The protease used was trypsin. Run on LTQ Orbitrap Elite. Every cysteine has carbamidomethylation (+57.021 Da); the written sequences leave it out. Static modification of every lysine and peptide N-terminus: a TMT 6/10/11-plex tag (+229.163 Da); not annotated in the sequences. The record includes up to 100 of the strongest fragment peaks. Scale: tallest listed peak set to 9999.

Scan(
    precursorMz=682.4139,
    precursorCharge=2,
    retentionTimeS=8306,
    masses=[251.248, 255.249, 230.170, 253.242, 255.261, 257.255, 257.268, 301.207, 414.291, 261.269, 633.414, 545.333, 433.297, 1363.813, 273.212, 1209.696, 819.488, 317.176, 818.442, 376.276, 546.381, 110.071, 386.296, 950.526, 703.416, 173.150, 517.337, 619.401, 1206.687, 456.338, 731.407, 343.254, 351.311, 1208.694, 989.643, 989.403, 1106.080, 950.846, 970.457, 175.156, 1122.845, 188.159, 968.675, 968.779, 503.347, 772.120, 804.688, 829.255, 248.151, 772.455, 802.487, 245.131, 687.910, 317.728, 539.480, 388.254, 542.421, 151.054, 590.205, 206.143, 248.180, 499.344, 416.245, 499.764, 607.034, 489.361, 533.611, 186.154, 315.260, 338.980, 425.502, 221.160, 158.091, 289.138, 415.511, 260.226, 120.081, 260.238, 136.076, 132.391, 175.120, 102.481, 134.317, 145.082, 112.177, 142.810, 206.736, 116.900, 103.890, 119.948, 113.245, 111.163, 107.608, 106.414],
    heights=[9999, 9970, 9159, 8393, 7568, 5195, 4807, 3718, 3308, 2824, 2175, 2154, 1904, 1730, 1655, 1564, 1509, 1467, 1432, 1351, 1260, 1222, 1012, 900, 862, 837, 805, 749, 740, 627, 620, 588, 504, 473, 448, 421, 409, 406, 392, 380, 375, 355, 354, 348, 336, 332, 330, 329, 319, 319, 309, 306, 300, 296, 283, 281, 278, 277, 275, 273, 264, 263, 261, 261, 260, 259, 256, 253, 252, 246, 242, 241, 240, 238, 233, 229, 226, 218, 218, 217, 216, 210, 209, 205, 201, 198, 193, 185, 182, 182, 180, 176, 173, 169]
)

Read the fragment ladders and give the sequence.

Precursor m/z 682.4139 at 2+ works out to 1362.813 Da neutral mass.

y series, C-terminal residue first, counted from water plus a proton (19.018):
y1 376.276: +357.258 = K(+229.16)
y2 433.297: +57.021 = G
y3 546.381: +113.084 = L/I
y4 633.414: +87.033 = S
y5 819.488: +186.074 = W
y6 950.526: +131.038 = M
Delta mass, final y ion to intact peptide (MH+): 413.29 = a gap that fits A + L/I, after taking off the terminal +229.16 (order open)

b ions read from the N-terminal end; the starting point is a proton (1.007):
b1 301.207: +300.200 = A with the terminal +229.16
b2 414.291: +113.084 = L/I
b3 545.333: +131.042 = M
b4 731.407: +186.074 = W
b5 818.442: +87.035 = S
Last b ion to whole peptide (MH+, less water): 527.37 = a stretch of undetermined residues

The matched peptide is ALMWSLGK, calculated mass 1362.810 Da. The ladders do not distinguish L from I.

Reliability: high
Labelled peaks:
230.170 whole tag
301.207 b1
414.291 b2
633.414 y4
545.333 b3
433.297 y2
1363.813 prec
273.212 a1
819.488 y5
818.442 b5
376.276 y1
546.381 y3
386.296 a2
950.526 y6
703.416 a4
517.337 a3
731.407 b4